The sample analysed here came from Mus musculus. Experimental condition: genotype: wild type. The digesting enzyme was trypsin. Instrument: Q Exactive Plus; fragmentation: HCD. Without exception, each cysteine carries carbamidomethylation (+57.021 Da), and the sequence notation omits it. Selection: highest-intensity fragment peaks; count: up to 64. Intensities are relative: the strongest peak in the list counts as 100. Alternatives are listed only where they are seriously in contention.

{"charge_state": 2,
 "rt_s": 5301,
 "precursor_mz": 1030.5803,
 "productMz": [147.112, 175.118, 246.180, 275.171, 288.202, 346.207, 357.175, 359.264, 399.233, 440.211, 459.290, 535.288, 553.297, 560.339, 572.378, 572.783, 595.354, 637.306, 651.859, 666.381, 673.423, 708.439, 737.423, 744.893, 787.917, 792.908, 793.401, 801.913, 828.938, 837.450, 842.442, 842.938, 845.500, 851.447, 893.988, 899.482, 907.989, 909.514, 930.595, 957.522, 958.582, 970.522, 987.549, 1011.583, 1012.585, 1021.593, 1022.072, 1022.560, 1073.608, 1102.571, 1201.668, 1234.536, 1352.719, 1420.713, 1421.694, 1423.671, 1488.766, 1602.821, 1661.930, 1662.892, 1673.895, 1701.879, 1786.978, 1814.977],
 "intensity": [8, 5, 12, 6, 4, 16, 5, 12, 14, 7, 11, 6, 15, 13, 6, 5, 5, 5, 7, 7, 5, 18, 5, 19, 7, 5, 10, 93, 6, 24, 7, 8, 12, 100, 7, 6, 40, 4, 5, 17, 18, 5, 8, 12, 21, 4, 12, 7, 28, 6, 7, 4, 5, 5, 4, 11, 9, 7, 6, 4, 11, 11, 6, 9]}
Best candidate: LERPVIHIDQTGENVIVK
Conf.: near certain
Modified residues: none; Molecular formula: C91H154N26O28; Monoisotopic mass: 2059.1426 Da; Error: +1.7 ppm; Explained intensity: 71%; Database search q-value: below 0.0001; Protein match: Amine oxidase [flavin-containing] B (Maob, Q8BW75); Position in protein: 231-248; Order not shown by the fragments: L1-E2, P4-V5, G12-E13
Explained peaks: 147.112: y1, 246.180: y2, 359.264: y3, 572.378: y5, 987.549: y9, 1102.571: y10, 1352.719: y12, 1661.930: y15, 909.514: y16^2+, 399.233: b3, 595.354: b5, 708.439: b6, 845.500: b7, 958.582: b8, 1073.608: b9, 1201.668: b10, 651.859: b11^2+, 1488.766: b13, 744.893: b13^2+, 1602.821: b14, 801.913: b14^2+, 1701.879: b15, 851.447: b15^2+, 1814.977: b16, 907.989: b16^2+, 957.522: b17^2+, 970.522: y9-NH3, 792.908: b14-H2O^2+, 793.401: b14-NH3^2+, 842.442: b15-H2O^2+, 842.938: b15-NH3^2+, 899.482: b16-NH3^2+, 1673.895: a15, 1786.978: a16, 1022.072: precursor-NH3^2+, 357.175: internal IDQ